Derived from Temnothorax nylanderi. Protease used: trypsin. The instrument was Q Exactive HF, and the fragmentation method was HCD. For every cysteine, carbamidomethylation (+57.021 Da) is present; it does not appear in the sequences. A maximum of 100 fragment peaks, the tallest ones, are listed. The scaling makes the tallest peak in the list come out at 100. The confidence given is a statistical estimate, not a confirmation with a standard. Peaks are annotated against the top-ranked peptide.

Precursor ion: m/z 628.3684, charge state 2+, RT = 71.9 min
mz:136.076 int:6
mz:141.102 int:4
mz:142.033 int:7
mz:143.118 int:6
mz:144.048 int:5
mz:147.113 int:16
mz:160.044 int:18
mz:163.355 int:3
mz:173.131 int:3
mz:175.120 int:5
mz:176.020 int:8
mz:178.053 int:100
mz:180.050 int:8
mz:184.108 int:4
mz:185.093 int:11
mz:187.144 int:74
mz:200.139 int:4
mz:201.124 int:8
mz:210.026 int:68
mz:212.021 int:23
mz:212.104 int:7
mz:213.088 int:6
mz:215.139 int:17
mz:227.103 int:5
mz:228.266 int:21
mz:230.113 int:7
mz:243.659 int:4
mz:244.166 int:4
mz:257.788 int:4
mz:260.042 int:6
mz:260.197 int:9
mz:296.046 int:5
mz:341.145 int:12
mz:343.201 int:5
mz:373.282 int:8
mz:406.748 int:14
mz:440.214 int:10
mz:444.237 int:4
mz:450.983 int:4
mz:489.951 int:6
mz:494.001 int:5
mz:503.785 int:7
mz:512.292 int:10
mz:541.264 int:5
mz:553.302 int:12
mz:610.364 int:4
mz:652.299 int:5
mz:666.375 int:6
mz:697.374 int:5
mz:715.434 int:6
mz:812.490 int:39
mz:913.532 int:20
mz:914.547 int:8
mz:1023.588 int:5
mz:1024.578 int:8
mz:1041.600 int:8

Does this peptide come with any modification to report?
No, none.

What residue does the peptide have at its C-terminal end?
K = lysine.

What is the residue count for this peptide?
Number of residues: 11.

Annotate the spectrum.
147.113  y1
260.197  y2
373.282  y3
715.434  y6
812.490  y7
406.748  y7(2+)
913.532  y8
1041.600  y9
215.139  b2
343.201  b3
1023.588  y9-H2O
1024.578  y9-NH3
512.292  y9-H2O(2+)
187.144  a2
341.145  internal-PEN
440.214  internal-PENV
553.302  internal-PENVL

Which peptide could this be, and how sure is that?
TLQTPENVLIK, 99%